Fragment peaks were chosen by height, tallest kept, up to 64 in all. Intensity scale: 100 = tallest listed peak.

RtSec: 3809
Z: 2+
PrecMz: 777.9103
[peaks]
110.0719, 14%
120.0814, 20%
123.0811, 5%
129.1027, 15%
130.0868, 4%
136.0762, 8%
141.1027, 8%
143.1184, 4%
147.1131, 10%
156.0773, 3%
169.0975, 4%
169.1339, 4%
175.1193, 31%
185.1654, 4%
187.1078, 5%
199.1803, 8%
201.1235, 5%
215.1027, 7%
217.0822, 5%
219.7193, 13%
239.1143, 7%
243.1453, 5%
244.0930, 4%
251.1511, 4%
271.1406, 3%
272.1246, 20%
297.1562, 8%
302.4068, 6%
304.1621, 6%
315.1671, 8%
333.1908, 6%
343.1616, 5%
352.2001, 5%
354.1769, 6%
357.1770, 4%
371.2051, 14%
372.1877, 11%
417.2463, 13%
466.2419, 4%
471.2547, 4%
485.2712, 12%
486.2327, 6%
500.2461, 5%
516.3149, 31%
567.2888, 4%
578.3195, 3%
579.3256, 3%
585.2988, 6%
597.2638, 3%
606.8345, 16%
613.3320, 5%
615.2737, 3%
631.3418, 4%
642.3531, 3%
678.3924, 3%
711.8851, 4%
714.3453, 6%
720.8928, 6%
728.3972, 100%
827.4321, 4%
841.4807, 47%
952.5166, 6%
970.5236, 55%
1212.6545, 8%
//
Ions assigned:
m/z 175.1193: y1 +R
m/z 304.1621: y2 +E
m/z 417.2463: y3 +L
m/z 516.3149: y4 +V
m/z 631.3418: y5 +D
m/z 728.3972: y6 +P
m/z 841.4807: y7 +L
m/z 970.5236: y8 +E
m/z 1212.6545: y9 +K[+114.0429]
m/z 606.8345: y9(2+)
m/z 642.3531: y10(2+) +A
m/z 215.1027: b2 +VD
m/z 272.1246: b3 +G
m/z 343.1616: b4 +A
m/z 585.2988: b5 +K[+114.0429]
m/z 714.3453: b6 +E
m/z 827.4321: b7 +L
m/z 613.3320: y5-18
m/z 952.5166: y8-18
m/z 567.2888: b5-18
m/z 187.1078: a2
m/z 315.1671: a4
m/z 244.0930: DGA internal
m/z 354.1769: K[+114.0429]E-18 internal
m/z 371.2051: GAK[+114.0429] internal
m/z 372.1877: K[+114.0429]E internal
m/z 485.2712: K[+114.0429]EL internal
m/z 486.2327: DGAK[+114.0429] internal
m/z 500.2461: GAK[+114.0429]E internal
Candidates, best first:
1. VDGAK[+114.0429]ELPDVLER: 99%
PTMs: a diglycine remnant of ubiquitin on K5; Chemical formula: C66H111N19O24; Calculated monoisotopic mass: 1553.8049 Da; Share of listed intensity explained: 68%; Bond coverage: 11 of 12; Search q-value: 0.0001; Precursor neutral mass: 1553.806 Da; Residues the ladder does not order: V1-D2

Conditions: Species sampled: Homo sapiens. The sample: strain: U2OS; material: cells; treatment: MG132 (proteasome inhibitor); dose: 10 µM; time: 4 h; medium: DMEM with 10% fetal bovine serum; extract: diGly (K-ε-GG) antibody enrichment; fraction: pool P1. The proteins had been digested by trypsin. Spectra from Q Exactive, fragmentation method HCD.